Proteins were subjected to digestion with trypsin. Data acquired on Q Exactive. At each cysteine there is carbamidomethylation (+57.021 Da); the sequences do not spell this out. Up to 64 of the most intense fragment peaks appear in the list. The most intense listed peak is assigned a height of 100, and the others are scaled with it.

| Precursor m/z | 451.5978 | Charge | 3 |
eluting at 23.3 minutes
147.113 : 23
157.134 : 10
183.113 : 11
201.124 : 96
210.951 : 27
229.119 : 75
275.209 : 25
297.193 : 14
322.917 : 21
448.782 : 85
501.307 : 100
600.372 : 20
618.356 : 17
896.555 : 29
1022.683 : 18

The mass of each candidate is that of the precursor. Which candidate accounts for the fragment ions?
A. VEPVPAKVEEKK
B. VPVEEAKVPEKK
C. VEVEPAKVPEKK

Final answer: C, VEVEPAKVPEKK.

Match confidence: secure
Fragment ions: 501.307 [y4]; 201.124 [a2]; 448.782 [y8++]; 229.119 [b2]; 896.555 [y8]; 275.209 [y2]; 147.113 [y1]; 600.372 [y5]; 618.356 [y11-H2O++]; 297.193 [internal-PAK]